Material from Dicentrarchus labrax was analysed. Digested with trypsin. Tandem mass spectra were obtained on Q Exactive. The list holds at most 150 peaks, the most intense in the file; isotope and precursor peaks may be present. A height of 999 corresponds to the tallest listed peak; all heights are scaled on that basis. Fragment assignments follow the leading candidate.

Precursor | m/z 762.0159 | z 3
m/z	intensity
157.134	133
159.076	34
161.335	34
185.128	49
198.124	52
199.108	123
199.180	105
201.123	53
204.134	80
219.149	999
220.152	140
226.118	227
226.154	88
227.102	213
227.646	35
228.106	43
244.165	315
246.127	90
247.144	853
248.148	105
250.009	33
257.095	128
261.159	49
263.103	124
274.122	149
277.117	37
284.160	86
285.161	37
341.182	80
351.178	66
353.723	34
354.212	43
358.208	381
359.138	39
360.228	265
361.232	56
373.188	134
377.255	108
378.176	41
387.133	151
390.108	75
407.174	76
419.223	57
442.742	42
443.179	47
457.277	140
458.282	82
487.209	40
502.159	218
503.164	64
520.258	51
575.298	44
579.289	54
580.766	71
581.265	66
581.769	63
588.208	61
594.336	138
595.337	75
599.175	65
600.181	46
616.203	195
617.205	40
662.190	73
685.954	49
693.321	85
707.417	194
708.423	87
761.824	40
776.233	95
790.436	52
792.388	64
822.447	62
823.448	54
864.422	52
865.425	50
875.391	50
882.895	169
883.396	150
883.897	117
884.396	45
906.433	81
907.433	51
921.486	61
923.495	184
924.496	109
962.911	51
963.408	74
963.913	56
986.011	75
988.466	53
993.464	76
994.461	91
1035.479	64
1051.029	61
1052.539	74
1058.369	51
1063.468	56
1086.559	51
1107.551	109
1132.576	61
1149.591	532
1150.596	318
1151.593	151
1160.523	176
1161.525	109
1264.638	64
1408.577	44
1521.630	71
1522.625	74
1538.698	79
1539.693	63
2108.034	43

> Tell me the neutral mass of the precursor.
The expression (m/z − 1.00728) × 3 evaluates to 2283.026 Da.

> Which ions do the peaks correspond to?
PE-28 internal at 199.108 | a(2) at 219.149 | a(2) M+1 at 220.152 | y(2)-18 at 226.154 | PE internal at 227.102 | PE internal M+1 at 228.106 | y(2) at 244.165 | LC[+57.0215]-28 internal at 246.127 | b(2) at 247.144 | b(2) M+1 at 248.148 | LC[+57.0215] internal at 274.122 | y(3)-17 at 341.182 | HVN internal at 351.178 | y(6)^2 at 354.212 | y(3) at 358.208 | b(3) at 360.228 | b(3) M+1 at 361.232 | VLC[+57.0215] internal at 373.188 | C[+57.0215]PE internal at 387.133 | C[+57.0215]DN internal at 390.108 | PETD internal at 443.179 | y(4) at 457.277 | y(4) M+1 at 458.282 | PEC[+57.0215]D internal at 502.159 | PEC[+57.0215]D internal M+1 at 503.164 | b(4) at 520.258 | y(10)^2 at 575.298 | y(5) at 594.336 | y(5) M+1 at 595.337 | PEC[+57.0215]DN internal at 616.203 | PEC[+57.0215]DN internal M+1 at 617.205 | PETDLH internal at 693.321 | y(6) at 707.417 | y(6) M+1 at 708.423 | y(7) at 822.447 | y(7) M+1 at 823.448 | y(15)^2 at 882.895 | y(15)^2 M+1 at 883.396 | y(15)^2 M+2 at 883.897 | y(15)^2 M+3 at 884.396 | y(8) at 923.495 | y(8) M+1 at 924.496 | y(16)^2 at 962.911 | y(16)^2 M+1 at 963.408 | y(16)^2 M+2 at 963.913 | y(9) at 1052.539 | y(10) at 1149.591 | y(10) M+1 at 1150.596 | y(10) M+2 at 1151.593 | y(13) at 1538.698 | y(13) M+1 at 1539.693

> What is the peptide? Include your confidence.
- FVLC[+57.0215]PEC[+57.0215]DNPETDLHVNPK (confidence 0.99)

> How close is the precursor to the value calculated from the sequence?
The computed m/z is 762.0173; the error is therefore -1.8 ppm.

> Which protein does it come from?
Eukaryotic translation initiation factor 5 (eif5, A0A8C4DTQ0), residues 96 to 114.

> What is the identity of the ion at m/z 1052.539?
The ion y(9) gives the peak at m/z 1052.539; it corresponds to the last 9 residues (ETDLHVNPK), charge 1+.

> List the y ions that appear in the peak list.
y2, y3, y4, y5, y6, y7, y8, y9, y10, y13, y15 and y16.